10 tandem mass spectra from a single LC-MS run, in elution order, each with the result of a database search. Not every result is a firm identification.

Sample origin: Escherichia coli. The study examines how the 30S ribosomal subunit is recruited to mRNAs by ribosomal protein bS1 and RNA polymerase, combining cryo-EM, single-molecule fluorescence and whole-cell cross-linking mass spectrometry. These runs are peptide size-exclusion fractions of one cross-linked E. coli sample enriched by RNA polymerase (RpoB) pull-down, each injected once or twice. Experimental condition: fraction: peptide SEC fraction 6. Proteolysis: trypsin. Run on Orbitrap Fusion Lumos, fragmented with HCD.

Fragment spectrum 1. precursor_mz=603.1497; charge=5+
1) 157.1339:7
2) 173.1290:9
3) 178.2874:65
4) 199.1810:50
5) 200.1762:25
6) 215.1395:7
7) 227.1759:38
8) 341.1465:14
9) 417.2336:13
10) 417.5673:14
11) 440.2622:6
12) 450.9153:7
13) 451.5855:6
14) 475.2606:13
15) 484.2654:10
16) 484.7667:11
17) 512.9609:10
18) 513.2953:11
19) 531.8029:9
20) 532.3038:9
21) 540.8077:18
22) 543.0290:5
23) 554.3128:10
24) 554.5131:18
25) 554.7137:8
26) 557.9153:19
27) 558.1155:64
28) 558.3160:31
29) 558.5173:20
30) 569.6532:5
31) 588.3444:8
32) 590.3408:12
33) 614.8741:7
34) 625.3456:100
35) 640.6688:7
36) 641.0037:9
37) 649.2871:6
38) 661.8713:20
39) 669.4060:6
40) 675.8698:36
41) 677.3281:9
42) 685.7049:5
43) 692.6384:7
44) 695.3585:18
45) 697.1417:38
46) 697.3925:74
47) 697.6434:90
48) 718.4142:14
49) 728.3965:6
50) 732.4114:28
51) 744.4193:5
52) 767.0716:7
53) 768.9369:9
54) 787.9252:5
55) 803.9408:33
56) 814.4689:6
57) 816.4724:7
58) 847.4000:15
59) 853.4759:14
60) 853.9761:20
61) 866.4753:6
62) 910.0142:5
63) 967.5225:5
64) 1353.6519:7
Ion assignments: {"y4": 440.2622, "y6 +TK": 669.4060, "y7 +F": 816.4724, "y11(2+)": 625.3456, "y11(3+)": 417.2336, "y12(2+) +T": 675.8698, "y12(3+)": 450.9153, "y13(2+) +L": 732.4114, "y14(2+) +E(me)": 803.9408, "y15(2+) +V": 853.4759, "y16(2+) +L": 910.0142, "y26(5+)": 557.9153, "b2 +IL": 227.1759, "b12-H2O(2+)": 588.3444, "a2": 199.1810, "y11(3+) iso1": 417.5673, "y15(2+) iso1": 853.9761}
Call: ILPAVNKGDALTLVE(me)LTPAQHFTKPPAR - tentative, 40%

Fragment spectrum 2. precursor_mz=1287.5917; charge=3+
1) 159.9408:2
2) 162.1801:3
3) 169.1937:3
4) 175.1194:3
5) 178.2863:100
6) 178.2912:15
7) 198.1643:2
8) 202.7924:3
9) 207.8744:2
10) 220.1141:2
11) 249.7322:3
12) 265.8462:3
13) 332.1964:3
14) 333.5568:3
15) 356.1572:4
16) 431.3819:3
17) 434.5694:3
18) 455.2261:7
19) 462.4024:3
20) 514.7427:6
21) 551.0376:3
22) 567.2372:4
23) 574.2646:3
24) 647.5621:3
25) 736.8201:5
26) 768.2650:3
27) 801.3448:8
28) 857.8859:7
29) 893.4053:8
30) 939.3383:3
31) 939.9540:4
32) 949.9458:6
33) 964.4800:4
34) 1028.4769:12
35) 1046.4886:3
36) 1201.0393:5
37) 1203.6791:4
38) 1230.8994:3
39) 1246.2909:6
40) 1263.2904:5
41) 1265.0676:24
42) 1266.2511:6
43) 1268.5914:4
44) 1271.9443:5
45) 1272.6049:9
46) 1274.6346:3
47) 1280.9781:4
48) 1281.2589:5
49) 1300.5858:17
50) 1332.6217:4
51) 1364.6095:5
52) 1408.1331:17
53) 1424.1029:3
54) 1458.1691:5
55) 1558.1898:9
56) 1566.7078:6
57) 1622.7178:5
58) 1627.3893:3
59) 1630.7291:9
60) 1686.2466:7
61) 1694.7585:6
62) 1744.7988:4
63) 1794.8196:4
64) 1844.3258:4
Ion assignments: {"y1 +R": 175.1194, "y5": 567.2372, "y9": 1028.4769, "y9(2+)": 514.7427, "y13(2+)": 736.8201, "y14(2+) +E": 801.3448, "y15(2+) +L": 857.8859, "y16(2+) +A": 893.4053, "y17(2+) +L": 949.9458, "y21(2+)": 1201.0393, "y23(2+) +GA": 1265.0676, "y24(2+) +A": 1300.5858, "y25(2+) +Q": 1364.6095, "y26(2+) +S": 1408.1331, "y28(2+) +W(diox)V": 1566.7078, "y29(2+) +Q": 1630.7291, "y30(2+) +Q": 1694.7585, "y32(2+) +TV": 1794.8196, "b9": 1046.4886, "b12 +SQA": 1332.6217, "y9-CH4SO": 964.4800, "y24-CH4SO(2+)": 1268.5914, "y28-NH3(2+)": 1558.1898, "y30-NH3(2+)": 1686.2466, "b4-H2O": 356.1572, "b5-H2O": 455.2261, "parent-CH4SO(3+)": 1266.2511, "int. VQQW(diox)": 574.2646}
Call: NGTTVQQW(diox)VSQAGAQDC(cam)VLALENESNPHNLGGMM(ox)R - tentative, 45% / NGTTVQQW(diox)VSQAGAQDC(cam)VLALENESNPHNLGGM(ox)MR - tentative, 45%
Localization is not certain.
Source protein: Uncharacterized tRNA/rRNA methyltransferase YfiF (yfiF, P0AGJ6) | Protein positions: 182-216

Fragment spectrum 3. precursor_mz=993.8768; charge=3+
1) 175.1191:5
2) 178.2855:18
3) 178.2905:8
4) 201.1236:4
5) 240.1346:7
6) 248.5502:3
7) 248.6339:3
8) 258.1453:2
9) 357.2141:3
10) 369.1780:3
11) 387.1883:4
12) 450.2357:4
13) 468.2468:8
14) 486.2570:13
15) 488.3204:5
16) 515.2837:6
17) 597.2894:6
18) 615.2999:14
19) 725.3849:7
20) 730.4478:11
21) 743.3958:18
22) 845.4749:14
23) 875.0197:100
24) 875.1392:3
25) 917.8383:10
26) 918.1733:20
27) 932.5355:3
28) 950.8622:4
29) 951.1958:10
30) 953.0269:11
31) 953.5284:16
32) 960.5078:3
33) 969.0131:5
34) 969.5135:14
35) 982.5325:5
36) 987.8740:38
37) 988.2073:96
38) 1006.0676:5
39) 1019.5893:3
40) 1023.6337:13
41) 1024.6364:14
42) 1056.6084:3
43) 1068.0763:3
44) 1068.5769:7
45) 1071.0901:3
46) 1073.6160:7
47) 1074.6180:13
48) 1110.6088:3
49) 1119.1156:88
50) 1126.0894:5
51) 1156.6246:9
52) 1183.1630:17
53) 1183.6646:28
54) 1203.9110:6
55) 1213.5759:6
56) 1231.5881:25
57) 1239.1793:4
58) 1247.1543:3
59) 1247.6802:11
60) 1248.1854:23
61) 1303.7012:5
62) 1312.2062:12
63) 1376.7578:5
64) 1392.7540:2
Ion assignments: {"y1 +R": 175.1191, "y4 +LTV": 488.3204, "y6 +LE": 730.4478, "y7 +D": 845.4749, "y8 +D": 960.5078, "y10 +PV": 1156.6246, "y15(2+)": 875.0197, "y16(2+) +D": 932.5355, "y17(2+) +F": 1006.0676, "y19(2+) +PE": 1119.1156, "y20(2+) +K": 1183.1630, "y21(2+) +E": 1247.6802, "y22(2+) +E": 1312.2062, "y22(3+)": 875.1392, "y23(3+) +K": 917.8383, "y24(3+) +V": 950.8622, "b3 +EVK": 357.2141, "b4 +E": 486.2570, "b5 +E": 615.2999, "b6 +K": 743.3958, "b10": 1231.5881, "b18(2+)": 1068.0763, "y19-NH3(2+)": 1110.6088, "y21-NH3(2+)": 1239.1793, "y22-NH3(2+)": 1303.7012, "b4-H2O": 468.2468, "b5-H2O": 597.2894, "b6-H2O": 725.3849, "b10-H2O": 1213.5759, "a2": 201.1236, "parent-H2O(3+)": 987.8740, "parent-NH3(3+)": 988.2073, "int. KE-H2O": 240.1346, "int. KE": 258.1453, "int. KEE-H2O": 369.1780, "int. KEE": 387.1883, "int. KEEK": 515.2837, "y23(3+) iso1": 918.1733, "y24(3+) iso1": 951.1958, "b18(2+) iso1": 1068.5769, "y20(2+) iso1": 1183.6646, "y21(2+) iso1": 1248.1854}
Call: EVKEEKPEFDPILLRPVDDLELTVR - firm, 98%
Intensity explained: 80% | Source protein: DNA-directed RNA polymerase subunit alpha (rpoA, P0A7Z6) | Protein positions: 241-265 | Order taken from the database: P7-E8, P11-R15, P16-V17, L20-E21, L22-V24

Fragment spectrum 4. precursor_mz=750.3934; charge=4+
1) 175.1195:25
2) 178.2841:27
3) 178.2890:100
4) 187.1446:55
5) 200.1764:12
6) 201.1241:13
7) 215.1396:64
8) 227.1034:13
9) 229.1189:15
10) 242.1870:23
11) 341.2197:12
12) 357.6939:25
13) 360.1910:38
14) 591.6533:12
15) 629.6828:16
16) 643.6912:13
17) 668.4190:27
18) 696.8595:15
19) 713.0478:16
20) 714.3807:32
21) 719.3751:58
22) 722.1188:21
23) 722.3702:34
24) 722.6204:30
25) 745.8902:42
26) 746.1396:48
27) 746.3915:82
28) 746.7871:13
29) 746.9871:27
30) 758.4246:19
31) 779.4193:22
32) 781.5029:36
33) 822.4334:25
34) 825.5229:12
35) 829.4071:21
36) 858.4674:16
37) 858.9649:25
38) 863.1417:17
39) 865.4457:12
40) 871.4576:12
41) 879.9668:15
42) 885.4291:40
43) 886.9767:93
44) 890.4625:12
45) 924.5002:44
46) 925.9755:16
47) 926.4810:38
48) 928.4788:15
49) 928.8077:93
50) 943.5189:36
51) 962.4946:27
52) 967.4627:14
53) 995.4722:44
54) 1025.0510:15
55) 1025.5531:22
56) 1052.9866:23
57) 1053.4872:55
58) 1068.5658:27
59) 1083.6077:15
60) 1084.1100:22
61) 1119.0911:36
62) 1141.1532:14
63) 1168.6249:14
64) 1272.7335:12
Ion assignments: {"y8": 865.4457, "y15(2+)": 885.4291, "y17(2+) +GY": 995.4722, "y18(2+) +D": 1052.9866, "b6": 668.4190, "b7 +I": 781.5029, "y2-NH3": 201.1241, "parent-H2O(4+)": 745.8902, "parent-NH3(4+)": 746.1396, "parent-NH3(4+) iso1": 746.3915, "y18(2+) iso1": 1053.4872}
Call: KPMVLVILDGYGYRE(me)EQQDNAIFSAK - speculative, 15% / KPMVLVILDGYGYREE(me)QQDNAIFSAK - speculative, 15% / KPMVLVILDGYGYR(me)EEQQDNAIFSAK - speculative, 5%
Localization is not certain.

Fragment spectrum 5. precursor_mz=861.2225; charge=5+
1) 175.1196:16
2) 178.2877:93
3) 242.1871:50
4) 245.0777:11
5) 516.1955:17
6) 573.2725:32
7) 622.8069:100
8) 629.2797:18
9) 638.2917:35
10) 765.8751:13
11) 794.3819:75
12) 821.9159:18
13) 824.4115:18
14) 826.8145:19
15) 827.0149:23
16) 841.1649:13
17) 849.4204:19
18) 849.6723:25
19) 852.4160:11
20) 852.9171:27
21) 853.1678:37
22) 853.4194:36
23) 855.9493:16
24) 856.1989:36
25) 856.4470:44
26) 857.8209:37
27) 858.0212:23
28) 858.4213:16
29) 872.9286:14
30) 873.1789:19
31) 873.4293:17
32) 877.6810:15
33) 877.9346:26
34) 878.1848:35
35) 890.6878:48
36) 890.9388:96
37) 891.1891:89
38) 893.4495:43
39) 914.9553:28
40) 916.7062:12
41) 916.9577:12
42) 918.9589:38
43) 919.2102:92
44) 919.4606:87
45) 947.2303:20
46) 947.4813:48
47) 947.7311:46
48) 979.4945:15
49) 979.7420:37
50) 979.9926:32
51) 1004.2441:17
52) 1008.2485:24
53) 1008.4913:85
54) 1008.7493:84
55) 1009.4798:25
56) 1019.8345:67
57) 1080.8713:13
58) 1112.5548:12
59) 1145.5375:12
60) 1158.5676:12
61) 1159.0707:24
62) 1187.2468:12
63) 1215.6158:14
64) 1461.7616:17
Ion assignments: {"y1 +R": 175.1196, "y5": 638.2917, "y7 +GV": 794.3819, "y8 +V": 893.4495, "y10 +HD": 1145.5375, "y10(2+)": 573.2725, "y11(2+) +V": 622.8069, "y15(2+)": 821.9159, "y16(2+) +W": 914.9553, "y36(5+)": 826.8145, "b5": 516.1955, "b6 +L": 629.2797, "parent-NH3(5+)": 857.8209, "y36(5+) iso1": 827.0149, "parent-NH3(5+) iso1": 858.0212}
Call: GDVDELIAQN(deam)AHRPFFMHGLSHWLGLDVHDVGVYGQDR - speculative, 20% / GDVDELIAQNAHRPFFMHGLSHWLGLDVHDVGVYGQDR as its M+1 isotope - speculative, 15% / GDVDELIAQ(deam)NAHRPFFMHGLSHWLGLDVHDVGVYGQDR - speculative, 5%

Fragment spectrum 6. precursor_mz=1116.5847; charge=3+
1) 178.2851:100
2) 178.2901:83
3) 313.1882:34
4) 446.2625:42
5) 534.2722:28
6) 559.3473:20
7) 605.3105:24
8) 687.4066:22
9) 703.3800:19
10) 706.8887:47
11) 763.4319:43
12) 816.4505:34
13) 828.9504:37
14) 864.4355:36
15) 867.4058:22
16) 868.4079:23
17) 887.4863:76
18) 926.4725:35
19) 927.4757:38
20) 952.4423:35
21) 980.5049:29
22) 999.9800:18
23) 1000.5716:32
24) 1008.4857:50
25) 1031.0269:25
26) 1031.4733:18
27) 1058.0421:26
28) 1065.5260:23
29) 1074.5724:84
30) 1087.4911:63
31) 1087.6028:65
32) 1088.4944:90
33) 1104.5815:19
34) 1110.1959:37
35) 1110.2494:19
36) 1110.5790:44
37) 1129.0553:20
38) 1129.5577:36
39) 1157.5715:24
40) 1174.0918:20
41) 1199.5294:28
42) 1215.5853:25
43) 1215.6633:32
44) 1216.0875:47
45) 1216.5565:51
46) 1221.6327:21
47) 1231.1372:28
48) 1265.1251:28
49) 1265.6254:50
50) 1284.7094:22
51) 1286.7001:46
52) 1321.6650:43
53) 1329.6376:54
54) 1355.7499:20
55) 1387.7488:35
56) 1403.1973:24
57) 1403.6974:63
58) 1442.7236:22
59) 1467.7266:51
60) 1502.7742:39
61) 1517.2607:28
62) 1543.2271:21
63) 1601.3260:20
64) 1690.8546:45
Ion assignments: {"y4": 446.2625, "y5 +I": 559.3473, "y6 +Q": 687.4066, "y7 +E": 816.4505, "y8 +A": 887.4863, "y9 +L": 1000.5716, "y10 +S": 1087.6028, "y11 +Q": 1215.6633, "y12 +A": 1286.7001, "y13 +T": 1387.7488, "y14 +D": 1502.7742, "y16 +ST": 1690.8546, "b8": 864.4355, "b10 +PL": 1074.5724, "b12 +PI": 1284.7094, "b13 +A": 1355.7499, "b14(2+) +G": 706.8887, "b15(2+) +L": 763.4319, "b16(2+) +M": 828.9504, "b19(2+) +STD": 980.5049, "b20(2+) +T": 1031.0269, "b23(2+) +AQS": 1174.0918, "b21-NH3(2+)": 1058.0421, "b24-H2O(2+)": 1221.6327, "b26-H2O(2+)": 1321.6650, "b28-NH3(2+)": 1442.7236, "parent-H2O(3+)": 1110.2494, "parent-NH3(3+)": 1110.5790}
Call: NGQVQSHLPLPIAGLMSTDTAQSLAEQIDALK as its M+1 isotope - firm, 99%
Intensity explained: 43% | Source protein: Adenine deaminase (ade, Q7A9L5) | Protein positions: 507-538 | Order taken from the database: N1-L8, P9-L10, P11-I12, S17-T18, D29-K32

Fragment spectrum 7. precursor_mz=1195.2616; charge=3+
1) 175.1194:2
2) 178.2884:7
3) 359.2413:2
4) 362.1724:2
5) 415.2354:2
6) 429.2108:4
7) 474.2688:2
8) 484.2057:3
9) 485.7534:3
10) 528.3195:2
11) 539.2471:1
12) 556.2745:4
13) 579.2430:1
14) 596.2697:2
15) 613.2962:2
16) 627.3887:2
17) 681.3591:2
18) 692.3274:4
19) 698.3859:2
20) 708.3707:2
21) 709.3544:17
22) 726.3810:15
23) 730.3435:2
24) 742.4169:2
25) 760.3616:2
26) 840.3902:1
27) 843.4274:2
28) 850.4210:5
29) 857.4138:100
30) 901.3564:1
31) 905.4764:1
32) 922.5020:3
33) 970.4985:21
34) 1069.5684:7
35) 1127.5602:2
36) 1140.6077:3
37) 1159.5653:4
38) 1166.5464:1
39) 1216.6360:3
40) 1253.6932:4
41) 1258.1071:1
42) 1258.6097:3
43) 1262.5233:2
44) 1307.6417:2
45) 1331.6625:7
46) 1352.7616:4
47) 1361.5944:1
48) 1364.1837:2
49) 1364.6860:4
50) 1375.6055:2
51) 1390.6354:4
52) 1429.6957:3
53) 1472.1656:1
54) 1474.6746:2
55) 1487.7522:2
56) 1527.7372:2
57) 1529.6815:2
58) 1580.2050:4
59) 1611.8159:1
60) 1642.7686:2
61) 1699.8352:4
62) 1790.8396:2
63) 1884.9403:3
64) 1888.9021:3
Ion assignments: {"y1 +R": 175.1194, "y3 +AI": 359.2413, "y4 +D": 474.2688, "y7 +GND": 760.3616, "y8 +P": 857.4138, "y8(2+)": 429.2108, "y9 +I": 970.4985, "y9(2+)": 485.7534, "y11 +FV": 1216.6360, "y12 +D": 1331.6625, "y14 +GV": 1487.7522, "y16 +PD": 1699.8352, "y16(2+)": 850.4210, "y24(2+)": 1258.1071, "y27(2+) +PVF": 1429.6957, "b5": 556.2745, "b6 +G": 613.2962, "b7 +I": 726.3810, "b9 +PV": 922.5020, "b10 +F": 1069.5684, "b11 +A": 1140.6077, "b12 +I": 1253.6932, "b13 +V": 1352.7616, "b18": 1884.9403, "y8-NH3": 840.3902, "b5-NH3": 539.2471, "b6-NH3": 596.2697, "b7-H2O": 708.3707, "b7-NH3": 709.3544, "b9-NH3": 905.4764, "a7": 698.3859, "int. VDF": 362.1724, "int. PVFA": 415.2354, "int. PDGVD": 484.2057, "int. PVFAI": 528.3195, "int. PVFAIV": 627.3887, "y24(2+) iso1": 1258.6097}
Call: E(me)ANNLGIPVFAIVDTNSDPDGVDFVIPGNDDAIR - fair, 80%

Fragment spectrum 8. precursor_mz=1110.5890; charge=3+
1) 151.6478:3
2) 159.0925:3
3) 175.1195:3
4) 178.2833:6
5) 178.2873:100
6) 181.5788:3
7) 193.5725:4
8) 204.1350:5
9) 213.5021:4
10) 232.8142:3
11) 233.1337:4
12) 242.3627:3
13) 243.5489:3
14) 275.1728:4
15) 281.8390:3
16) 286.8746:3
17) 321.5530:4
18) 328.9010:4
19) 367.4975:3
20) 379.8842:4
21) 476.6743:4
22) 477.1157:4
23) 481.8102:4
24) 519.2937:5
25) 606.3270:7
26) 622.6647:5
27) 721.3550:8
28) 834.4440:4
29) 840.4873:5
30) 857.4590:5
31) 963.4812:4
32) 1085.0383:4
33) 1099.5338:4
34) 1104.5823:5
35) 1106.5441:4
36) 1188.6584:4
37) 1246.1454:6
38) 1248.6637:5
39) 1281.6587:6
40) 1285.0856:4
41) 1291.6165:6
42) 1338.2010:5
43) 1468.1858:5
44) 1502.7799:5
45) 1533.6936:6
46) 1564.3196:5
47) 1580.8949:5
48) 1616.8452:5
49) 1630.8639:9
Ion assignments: {"y2 +GK": 204.1350, "y3 +A": 275.1728, "y5 +PF": 519.2937, "y6 +S": 606.3270, "y7 +D": 721.3550, "y8 +I": 834.4440, "y9 +E": 963.4812, "y10 +E(me)": 1106.5441, "y12 +NA": 1291.6165, "b8": 840.4873, "b15": 1616.8452, "b16(2+) +P": 857.4590, "b23(2+)": 1248.6637, "parent-H2O(3+)": 1104.5823, "W immonium": 159.0925}
Call: NVISELLAEGVHWPAPIVINAE(me)EIDSPFAGK - speculative, 35%

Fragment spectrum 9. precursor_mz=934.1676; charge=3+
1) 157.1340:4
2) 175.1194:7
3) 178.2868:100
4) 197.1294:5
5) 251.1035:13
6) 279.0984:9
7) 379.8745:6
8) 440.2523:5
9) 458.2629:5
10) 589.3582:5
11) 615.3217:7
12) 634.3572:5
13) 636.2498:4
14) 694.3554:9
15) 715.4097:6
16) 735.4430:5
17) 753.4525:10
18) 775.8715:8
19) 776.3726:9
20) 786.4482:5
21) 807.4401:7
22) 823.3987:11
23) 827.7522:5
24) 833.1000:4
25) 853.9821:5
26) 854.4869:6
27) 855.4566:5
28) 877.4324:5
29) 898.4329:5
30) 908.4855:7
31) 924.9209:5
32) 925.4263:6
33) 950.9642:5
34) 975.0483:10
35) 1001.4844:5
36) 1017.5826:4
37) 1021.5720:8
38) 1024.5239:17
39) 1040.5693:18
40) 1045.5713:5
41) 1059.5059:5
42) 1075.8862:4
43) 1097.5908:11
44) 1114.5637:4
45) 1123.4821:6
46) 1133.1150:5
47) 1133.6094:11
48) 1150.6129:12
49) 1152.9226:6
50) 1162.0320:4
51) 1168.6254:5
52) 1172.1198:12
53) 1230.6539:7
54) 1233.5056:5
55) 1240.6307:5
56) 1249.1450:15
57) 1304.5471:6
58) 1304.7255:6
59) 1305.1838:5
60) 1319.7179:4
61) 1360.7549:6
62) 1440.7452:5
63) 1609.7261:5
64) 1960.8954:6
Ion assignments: {"y1 +R": 175.1194, "y5": 694.3554, "y6 +L": 807.4401, "y7 +T": 908.4855, "y8 +L": 1021.5720, "y9 +E": 1150.6129, "y11 +PI": 1360.7549, "y17(2+)": 1024.5239, "y20(2+) +PVV": 1172.1198, "b5": 458.2629, "b8 +PVV": 753.4525, "b14": 1440.7452, "b5-H2O": 440.2523, "b8-H2O": 735.4430}
Call: SLGSLPVVPLSM(ox)ENPIELTLTEW(kyn)VR - speculative, 35%

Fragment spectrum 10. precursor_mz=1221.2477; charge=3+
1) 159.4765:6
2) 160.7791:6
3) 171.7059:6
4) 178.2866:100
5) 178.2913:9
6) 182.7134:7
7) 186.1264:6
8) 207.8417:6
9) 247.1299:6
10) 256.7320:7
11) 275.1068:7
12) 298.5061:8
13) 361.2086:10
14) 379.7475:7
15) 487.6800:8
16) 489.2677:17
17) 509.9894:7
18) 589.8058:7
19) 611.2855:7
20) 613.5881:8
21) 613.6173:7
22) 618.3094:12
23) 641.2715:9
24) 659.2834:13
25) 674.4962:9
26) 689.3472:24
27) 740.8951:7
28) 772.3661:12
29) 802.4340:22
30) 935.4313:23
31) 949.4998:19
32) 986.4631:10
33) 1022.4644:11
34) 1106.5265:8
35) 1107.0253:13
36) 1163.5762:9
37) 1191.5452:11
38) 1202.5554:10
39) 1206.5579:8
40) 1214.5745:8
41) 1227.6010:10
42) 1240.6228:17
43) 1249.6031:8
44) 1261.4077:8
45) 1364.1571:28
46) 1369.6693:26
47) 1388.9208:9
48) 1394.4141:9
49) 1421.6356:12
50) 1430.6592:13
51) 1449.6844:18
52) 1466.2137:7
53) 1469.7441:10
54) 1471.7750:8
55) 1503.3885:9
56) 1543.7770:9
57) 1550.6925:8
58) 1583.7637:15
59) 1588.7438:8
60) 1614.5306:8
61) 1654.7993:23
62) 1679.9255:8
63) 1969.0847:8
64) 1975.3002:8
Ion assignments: {"y3 +DVK": 361.2086, "y4 +Q": 489.2677, "y5 +E": 618.3094, "y6 +A": 689.3472, "y7 +L": 802.4340, "y8 +F": 949.4998, "y10 +YQ": 1240.6228, "y11 +E": 1369.6693, "y13 +DV": 1583.7637, "y14 +A": 1654.7993, "y19(2+)": 1106.5265, "b6": 659.2834, "b7 +L": 772.3661, "b8 +Y": 935.4313, "b9 +S": 1022.4644, "b12 +WQL": 1449.6844, "b6-H2O": 641.2715, "y19(2+) iso1": 1107.0253}
Call: EC(cam)AVQALYSWQLSQNDIADVEYQFLAEQDVK as its M+1 isotope - fair, 75% / EC(cam)AVQALYSWQLSQN(deam)DIADVEYQFLAEQDVK - speculative, 10%
Source protein: Transcription antitermination protein NusB (nusB, P0A782) | Protein positions: 11-41